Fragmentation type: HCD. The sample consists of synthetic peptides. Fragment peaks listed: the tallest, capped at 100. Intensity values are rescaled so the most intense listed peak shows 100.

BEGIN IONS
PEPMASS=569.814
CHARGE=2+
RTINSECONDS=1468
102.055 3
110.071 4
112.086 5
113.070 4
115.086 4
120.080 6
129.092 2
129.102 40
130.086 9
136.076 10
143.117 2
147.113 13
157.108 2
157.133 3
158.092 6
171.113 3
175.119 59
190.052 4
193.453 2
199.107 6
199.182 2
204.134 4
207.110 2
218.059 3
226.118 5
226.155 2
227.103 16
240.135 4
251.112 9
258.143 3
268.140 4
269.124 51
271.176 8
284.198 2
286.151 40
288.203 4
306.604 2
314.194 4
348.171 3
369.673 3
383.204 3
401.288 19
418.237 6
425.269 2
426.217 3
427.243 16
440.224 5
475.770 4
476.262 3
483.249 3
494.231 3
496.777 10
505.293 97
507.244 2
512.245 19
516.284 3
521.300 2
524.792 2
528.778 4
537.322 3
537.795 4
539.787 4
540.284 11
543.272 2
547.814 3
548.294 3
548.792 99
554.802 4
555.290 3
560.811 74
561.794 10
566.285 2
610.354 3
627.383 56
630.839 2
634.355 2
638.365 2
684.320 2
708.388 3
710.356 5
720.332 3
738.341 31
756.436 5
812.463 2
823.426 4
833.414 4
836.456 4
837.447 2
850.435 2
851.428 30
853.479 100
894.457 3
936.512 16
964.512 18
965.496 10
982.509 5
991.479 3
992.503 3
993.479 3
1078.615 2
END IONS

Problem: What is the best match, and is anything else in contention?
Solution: ERPEPELIR
P(correct): 0.99

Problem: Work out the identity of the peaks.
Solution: {"102.055": "a_1", "112.086": "imm R-NH3", "157.108": "y_1-H2O", "158.092": "y_1-NH3", "175.119": "y_1", "199.107": "internal PE-CO", "227.103": "internal PE", "268.140": "b_2-H2O", "269.124": "b_2-NH3", "271.176": "y_2-NH3", "286.151": "b_2", "288.203": "y_2", "314.194": "y_5^2", "369.673": "b_6^2", "383.204": "b_3", "401.288": "y_3", "418.237": "y_7-H2O^2", "426.217": "b_7^2", "427.243": "y_7^2", "494.231": "b_4-H2O", "496.777": "y_8-NH3^2", "505.293": "y_8^2", "512.245": "b_4", "560.811": "precursor-H2O^2", "566.285": "internal PEPEL", "610.354": "y_5-NH3", "627.383": "y_5", "720.332": "b_6-H2O", "738.341": "b_6", "823.426": "a_7", "833.414": "b_7-H2O", "836.456": "y_7-NH3", "851.428": "b_7", "853.479": "y_7", "936.512": "a_8", "964.512": "b_8"}